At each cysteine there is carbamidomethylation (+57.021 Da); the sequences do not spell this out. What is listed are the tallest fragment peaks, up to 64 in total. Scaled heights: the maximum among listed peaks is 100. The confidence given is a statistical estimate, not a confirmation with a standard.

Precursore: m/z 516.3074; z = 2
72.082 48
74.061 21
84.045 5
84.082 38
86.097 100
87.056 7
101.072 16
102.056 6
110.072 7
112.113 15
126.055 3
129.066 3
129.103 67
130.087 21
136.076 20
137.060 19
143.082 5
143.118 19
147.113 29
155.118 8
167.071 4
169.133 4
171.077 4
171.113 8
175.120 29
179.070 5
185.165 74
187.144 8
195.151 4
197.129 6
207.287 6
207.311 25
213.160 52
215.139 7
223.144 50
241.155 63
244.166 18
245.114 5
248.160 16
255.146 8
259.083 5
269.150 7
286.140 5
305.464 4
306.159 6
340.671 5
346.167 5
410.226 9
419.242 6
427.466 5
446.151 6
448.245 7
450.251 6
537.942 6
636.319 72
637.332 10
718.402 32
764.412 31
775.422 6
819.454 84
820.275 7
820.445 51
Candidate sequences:
1. VITGNKIMR, probability 95%
Modified residues: none | Theoretical neutral mass: 1030.5957 Da | Precursor error: +4.4 ppm | Matched intensity: 42% | Species: Saccharomyces cerevisiae | Observed mass: 1030.600 Da
Labelled peaks: 86.10 -> imm L/I, 819.45 -> y7, 185.17 -> a2, 213.16 -> b2, 72.08 -> imm V, 84.08 -> imm K-NH3, 718.40 -> y6, 175.12 -> y1, 74.06 -> imm T, 410.23 -> y7²⁺, 87.06 -> imm N, 306.16 -> y2, 419.24 -> y3, 195.15 -> b2-H2O

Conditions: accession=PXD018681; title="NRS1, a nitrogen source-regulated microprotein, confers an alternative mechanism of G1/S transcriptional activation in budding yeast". Sample source (organism): Saccharomyces cerevisiae. The sample: strain: S288C (BY4741); material: cells; extract: anti-MYC immunoprecipitate. Cleavage enzyme: trypsin. MS/MS acquired on Q Exactive HF.